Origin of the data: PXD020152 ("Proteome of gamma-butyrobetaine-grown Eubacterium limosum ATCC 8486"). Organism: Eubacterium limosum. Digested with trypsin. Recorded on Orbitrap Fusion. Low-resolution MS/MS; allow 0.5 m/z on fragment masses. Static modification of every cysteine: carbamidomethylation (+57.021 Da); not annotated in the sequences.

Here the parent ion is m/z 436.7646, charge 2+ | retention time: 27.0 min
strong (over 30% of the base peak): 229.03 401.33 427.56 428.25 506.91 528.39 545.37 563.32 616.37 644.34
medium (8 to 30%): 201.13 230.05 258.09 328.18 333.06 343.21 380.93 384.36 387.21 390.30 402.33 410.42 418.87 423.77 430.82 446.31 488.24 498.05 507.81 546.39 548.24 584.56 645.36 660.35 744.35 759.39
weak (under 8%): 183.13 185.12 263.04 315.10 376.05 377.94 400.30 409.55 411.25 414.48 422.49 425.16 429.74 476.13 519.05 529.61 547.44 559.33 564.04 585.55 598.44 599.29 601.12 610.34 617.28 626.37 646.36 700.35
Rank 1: IDVGTIVR
Assignment confidence: 99%
Other candidates: none found
Molecular formula: C38H69N11O12
Calculated mass: 871.5127 Da
Precursor error: +2.2 ppm
Intensity explained: 35%
Cleavages seen: 6 of 7
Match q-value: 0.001
Observed mass: 871.515 Da
Fragment ions: 387.21 [y3], 488.24 [y4], 545.37 [y5], 644.34 [y6], 759.39 [y7], 229.03 [b2], 328.18 [b3], 599.29 [b6], 626.37 [y6-H2O], 201.13 [a2], 427.56 [precursor-H2O 2+], 546.39 [y5 isotope], 645.36 [y6 isotope]